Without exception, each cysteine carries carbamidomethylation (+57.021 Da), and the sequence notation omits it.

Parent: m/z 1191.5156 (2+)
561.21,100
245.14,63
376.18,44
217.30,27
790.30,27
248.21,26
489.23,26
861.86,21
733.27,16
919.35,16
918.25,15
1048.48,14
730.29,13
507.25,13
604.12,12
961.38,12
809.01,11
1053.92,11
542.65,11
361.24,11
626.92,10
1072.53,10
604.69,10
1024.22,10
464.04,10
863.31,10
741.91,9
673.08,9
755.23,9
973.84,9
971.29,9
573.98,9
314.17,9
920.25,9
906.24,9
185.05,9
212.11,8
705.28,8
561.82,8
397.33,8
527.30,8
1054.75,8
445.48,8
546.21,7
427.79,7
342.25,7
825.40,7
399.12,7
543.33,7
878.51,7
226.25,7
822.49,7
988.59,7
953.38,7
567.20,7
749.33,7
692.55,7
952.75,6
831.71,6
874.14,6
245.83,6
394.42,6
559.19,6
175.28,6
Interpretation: PFMLDEEGDAQTEETQPSETK - 0.99
Calculated monoisotopic mass: 2381.0217 Da
Precursor error: -2.1 ppm
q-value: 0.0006
Protein: Eukaryotic translation initiation factor 2 subunit 2 (Eif2s2, Q99L45)
Residues the ladder does not order: P1-F2, E7-T12, T15-Q16, P17-E19, T20-K21
Assignments:
m/z 245.14: b2
m/z 248.21: y2
m/z 376.18: b3
m/z 489.23: b4
m/z 543.33: y5-H2O
m/z 561.21: y5
m/z 604.12: b5
m/z 705.28: a6
m/z 733.27: b6
m/z 790.30: y7
m/z 825.40: y15²⁺
m/z 919.35: b8 or y8
m/z 1048.48: y9

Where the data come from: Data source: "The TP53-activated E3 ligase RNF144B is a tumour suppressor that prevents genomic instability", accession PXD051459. The specimen is from Mus musculus. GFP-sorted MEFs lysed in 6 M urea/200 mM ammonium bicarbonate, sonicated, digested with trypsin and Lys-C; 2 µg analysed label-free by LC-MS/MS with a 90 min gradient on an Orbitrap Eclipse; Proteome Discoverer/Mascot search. Conditions of this sample: material: oncogene-expressing (E1A, HRas G12V) mouse embryonic fibroblasts; genotype: control shRNA (Renilla); medium: DMEM with 10% FBS. The peptides result from digestion with trypsin. Which instrument and fragmentation? Orbitrap Eclipse and HCD. Low-resolution MS/MS; allow 0.5 m/z on fragment masses.